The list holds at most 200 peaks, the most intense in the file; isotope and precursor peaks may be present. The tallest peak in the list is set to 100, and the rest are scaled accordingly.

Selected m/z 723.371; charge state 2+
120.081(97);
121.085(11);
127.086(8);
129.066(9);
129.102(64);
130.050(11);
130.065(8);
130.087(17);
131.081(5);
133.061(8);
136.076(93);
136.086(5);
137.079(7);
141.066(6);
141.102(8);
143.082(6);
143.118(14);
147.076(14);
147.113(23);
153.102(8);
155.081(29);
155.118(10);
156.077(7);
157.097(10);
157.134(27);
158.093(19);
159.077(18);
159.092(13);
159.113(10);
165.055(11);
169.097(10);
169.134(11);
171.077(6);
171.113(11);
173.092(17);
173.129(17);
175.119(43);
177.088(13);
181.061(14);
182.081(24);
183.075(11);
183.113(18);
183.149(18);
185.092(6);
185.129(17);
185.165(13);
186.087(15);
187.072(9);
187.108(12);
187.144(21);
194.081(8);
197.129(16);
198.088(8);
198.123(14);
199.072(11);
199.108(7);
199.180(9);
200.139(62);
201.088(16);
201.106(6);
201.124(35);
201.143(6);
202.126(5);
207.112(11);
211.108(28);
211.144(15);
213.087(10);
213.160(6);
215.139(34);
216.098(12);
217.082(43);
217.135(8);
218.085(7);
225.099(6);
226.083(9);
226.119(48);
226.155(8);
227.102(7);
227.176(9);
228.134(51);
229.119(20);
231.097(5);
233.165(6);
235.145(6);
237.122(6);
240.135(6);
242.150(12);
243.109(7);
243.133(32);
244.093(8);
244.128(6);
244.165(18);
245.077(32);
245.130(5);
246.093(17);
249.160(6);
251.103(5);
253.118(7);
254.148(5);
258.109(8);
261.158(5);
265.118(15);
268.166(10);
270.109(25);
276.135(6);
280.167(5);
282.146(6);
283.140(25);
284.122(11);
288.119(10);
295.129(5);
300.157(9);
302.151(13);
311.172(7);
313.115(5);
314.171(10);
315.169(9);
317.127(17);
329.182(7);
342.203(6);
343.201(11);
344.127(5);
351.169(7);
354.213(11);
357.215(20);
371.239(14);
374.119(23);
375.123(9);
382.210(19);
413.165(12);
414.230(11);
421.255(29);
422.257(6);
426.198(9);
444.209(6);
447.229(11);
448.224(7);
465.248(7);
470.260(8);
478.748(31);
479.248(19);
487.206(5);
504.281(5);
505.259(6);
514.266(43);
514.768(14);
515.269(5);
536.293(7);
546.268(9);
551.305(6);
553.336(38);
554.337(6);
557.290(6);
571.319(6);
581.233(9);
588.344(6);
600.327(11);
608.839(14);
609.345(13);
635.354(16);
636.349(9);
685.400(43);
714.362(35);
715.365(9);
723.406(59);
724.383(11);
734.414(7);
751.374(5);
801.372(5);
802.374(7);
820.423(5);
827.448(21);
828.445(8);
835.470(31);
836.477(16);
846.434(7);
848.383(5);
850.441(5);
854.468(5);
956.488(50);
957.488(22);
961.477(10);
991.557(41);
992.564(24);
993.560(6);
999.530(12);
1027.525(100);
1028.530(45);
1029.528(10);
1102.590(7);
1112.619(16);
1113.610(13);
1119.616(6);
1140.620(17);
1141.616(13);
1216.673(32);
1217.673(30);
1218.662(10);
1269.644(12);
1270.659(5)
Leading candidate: TIRPMDIEAIEAS (99%)
PTMs: none
Explained intensity: 21%
Source protein: Pyruvate dehydrogenase E1 component subunit beta, mitochondrial (Pdhb, Q9D051)
Protein positions: 270-282
Observed mass: 1444.727 Da
Specificity: one end was not made by the enzyme
Assigned peaks:
y2: 177.09
b2: 215.14
b3: 371.24
b6: 714.36
b7: 827.45
b7++: 414.23
b8: 956.49
b8++: 478.75
b9: 1027.53
b9++: 514.27
b10: 1140.62
b11: 1269.64
y2-H2O: 159.08
y3-H2O: 288.12
b2-H2O: 197.13
b3-NH3: 354.21
b9-H2O++: 505.26
a2: 187.14
a9: 999.53
a10: 1112.62
int(IEA): 314.17
int(PMD): 344.13
b8++ 13C: 479.25
b9++ 13C: 514.77
b9++ 13C2: 515.27
b6 13C: 715.37
b7 13C: 828.45
b8 13C: 957.49
b9 13C: 1028.53
b9 13C2: 1029.53
b10 13C: 1141.62
b11 13C: 1270.66

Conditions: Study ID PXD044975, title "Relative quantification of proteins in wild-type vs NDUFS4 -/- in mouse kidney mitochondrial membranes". Organism(s): Mus musculus. Experimental condition: material: kidney mitochondrial membranes; genotype: Ndufs4 knockout (-/-); health: Leigh syndrome model; time: age 4-5 weeks. Enzymatic digestion was performed using trypsin. Fragment spectra were generated by HCD and measured on Q Exactive HF.